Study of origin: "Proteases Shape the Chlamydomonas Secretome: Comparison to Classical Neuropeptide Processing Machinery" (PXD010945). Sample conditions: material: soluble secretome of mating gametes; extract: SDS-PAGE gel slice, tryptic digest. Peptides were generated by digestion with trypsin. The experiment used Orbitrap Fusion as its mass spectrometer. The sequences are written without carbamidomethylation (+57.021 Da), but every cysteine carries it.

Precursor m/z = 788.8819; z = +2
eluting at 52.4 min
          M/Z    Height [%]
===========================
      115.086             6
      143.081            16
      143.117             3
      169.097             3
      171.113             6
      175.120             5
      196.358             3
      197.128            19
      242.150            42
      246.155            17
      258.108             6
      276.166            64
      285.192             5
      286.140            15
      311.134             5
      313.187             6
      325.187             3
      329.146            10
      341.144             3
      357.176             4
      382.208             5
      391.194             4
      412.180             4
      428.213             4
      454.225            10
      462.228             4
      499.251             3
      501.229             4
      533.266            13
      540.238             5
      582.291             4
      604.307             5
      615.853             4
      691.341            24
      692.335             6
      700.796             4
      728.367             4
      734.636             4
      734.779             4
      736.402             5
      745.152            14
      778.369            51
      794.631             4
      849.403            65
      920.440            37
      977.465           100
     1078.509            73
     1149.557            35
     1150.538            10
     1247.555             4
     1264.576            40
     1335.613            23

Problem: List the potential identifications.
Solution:
1) AAVADATGAASSAAADTR: 95%

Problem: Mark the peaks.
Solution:
* 175.120 = y1
* 276.166 = y2
* 391.194 = y3
* 462.228 = y4
* 533.266 = y5
* 604.307 = y6
* 691.341 = y7
* 778.369 = y8
* 849.403 = y9
* 920.440 = y10
* 977.465 = y11
* 1078.509 = y12
* 1149.557 = y13
* 1264.576 = y14
* 1335.613 = y15
* 143.081 = b2
* 242.150 = b3
* 313.187 = b4
* 428.213 = b5
* 499.251 = b6
* 728.367 = b9
* 1247.555 = y14-NH3
* 582.291 = b7-H2O
* 115.086 = a2
* 285.192 = a4
* 143.117 = int AV-CO
* 171.113 = int AV
* 258.108 = int ADA
* 286.140 = int VAD
* 329.146 = int AAAD
* 357.176 = int AVAD

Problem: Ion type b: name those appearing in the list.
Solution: b2, b3, b4, b5, b6 and b9.

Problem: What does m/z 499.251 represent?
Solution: Assignment for m/z 499.251: b6, i.e. the first 6 residues (AAVADA), charge 1+.